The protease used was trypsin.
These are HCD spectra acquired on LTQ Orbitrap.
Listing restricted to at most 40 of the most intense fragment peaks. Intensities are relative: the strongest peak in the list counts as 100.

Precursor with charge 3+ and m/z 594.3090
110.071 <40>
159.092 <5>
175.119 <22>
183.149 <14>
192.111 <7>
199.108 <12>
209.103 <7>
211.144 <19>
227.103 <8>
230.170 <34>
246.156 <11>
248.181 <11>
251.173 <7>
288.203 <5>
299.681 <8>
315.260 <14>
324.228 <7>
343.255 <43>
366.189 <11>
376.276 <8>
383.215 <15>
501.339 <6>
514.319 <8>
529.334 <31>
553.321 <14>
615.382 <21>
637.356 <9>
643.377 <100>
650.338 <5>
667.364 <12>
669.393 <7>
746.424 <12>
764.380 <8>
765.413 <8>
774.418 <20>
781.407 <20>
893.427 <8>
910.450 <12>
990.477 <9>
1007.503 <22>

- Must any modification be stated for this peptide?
  Yes, a TMT 6/10/11-plex tag on the N-terminus.

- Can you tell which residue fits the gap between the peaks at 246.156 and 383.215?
  Difference 137.059, in line with histidine (H) (residue mass 137.059).

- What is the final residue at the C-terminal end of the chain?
  R, that is, arginine.

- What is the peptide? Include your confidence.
  [TMT6plex]-LWNMPENNGLHAR
Match probability: 99%

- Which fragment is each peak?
  110.07: Imm-H; 159.09: Imm-W; 175.12: y1; 192.11: y3^2; 199.11: internal-PE-CO; 209.10: internal-HA; 227.10: internal-PE; 230.17: intact tag; 246.16: y2; 315.26: a1; 343.26: b1; 366.19: y3-NH3; 383.22: y3; 501.34: a2; 529.33: b2; 553.32: y5; 615.38: a3; 643.38: b3; 650.34: y6-NH3; 667.36: y6; 746.42: a4; 764.38: y7-NH3; 774.42: b4; 781.41: y7; 893.43: y8-NH3; 910.45: y8; 990.48: y9-NH3; 1007.50: y9

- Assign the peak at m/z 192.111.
  You are looking at y3^2 at m/z 192.111, which corresponds to the last 3 residues (HAR), charge 2+.

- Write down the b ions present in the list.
  b1, b2, b3 and b4.